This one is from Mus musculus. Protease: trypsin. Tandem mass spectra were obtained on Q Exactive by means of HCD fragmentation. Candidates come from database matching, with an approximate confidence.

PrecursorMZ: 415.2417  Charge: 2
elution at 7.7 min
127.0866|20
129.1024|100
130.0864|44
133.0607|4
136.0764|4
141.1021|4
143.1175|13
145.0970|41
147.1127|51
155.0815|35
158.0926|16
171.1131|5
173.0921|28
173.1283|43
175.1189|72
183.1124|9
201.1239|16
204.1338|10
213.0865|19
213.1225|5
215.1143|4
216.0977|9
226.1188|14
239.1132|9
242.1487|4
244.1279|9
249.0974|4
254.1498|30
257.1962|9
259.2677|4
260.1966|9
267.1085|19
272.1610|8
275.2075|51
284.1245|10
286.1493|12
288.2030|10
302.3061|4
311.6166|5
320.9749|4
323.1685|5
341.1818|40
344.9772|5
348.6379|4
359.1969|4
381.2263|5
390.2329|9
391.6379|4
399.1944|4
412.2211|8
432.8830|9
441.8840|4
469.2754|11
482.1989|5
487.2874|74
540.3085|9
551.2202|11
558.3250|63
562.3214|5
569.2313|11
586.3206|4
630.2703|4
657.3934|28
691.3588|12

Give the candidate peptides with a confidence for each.
ATVAPDKK (near certain)

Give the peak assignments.
147.1127 y1, 275.2075 y2, 390.2329 y3, 487.2874 y4, 558.3250 y5, 657.3934 y6, 173.0921 b2, 272.1610 b3, 129.1024 y1-H2O, 130.0864 y1-NH3, 257.1962 y2-H2O, 469.2754 y4-H2O, 540.3085 y5-H2O, 155.0815 b2-H2O, 254.1498 b3-H2O, 145.0970 a2, 143.1175 internal-VA-CO, 171.1131 internal-VA, 173.1283 internal-TV-CO, 183.1124 internal-TV-H2O, 201.1239 internal-TV, 213.0865 internal-PD, 244.1279 internal-DK, 284.1245 internal-APD, 341.1818 internal-PDK, 412.2211 internal-APDK

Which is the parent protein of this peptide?
Bifunctional glutamate/proline--tRNA ligase (Eprs1, Q8CGC7), residues 174 to 181.

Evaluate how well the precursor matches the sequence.
By calculation the m/z is 415.2425, which means an error of -2.0 ppm.

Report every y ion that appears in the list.
y1, y2, y3, y4, y5 and y6.